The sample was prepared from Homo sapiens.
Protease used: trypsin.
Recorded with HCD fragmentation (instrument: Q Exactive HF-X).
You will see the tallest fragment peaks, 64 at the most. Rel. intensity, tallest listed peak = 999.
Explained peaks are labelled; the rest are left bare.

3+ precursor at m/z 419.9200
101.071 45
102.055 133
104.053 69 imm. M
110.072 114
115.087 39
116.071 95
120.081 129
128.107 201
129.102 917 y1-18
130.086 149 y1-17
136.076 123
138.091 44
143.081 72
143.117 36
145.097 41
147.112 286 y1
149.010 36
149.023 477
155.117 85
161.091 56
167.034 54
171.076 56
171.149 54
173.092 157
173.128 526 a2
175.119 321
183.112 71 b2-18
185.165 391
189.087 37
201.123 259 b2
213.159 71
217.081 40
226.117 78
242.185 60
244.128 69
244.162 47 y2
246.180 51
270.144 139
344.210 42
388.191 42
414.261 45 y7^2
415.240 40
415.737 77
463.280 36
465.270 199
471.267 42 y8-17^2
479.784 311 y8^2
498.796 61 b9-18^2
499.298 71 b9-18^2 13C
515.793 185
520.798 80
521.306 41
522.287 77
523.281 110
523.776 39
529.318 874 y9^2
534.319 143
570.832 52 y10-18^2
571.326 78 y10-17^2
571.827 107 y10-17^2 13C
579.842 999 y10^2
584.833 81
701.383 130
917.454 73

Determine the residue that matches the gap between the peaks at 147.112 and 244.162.
The gap is 97.050, which matches proline (P), residue mass 97.053.

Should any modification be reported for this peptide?
No modification to report.

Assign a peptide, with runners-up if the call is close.
VTVMASLRRPK
How sure: confident
Competing matches: -

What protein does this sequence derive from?
DNA-dependent protein kinase catalytic subunit (PRKDC, P78527), residues 3726 to 3736.

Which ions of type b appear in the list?
b2.

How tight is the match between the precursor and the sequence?
Calc. m/z 419.9202, error -0.4 ppm.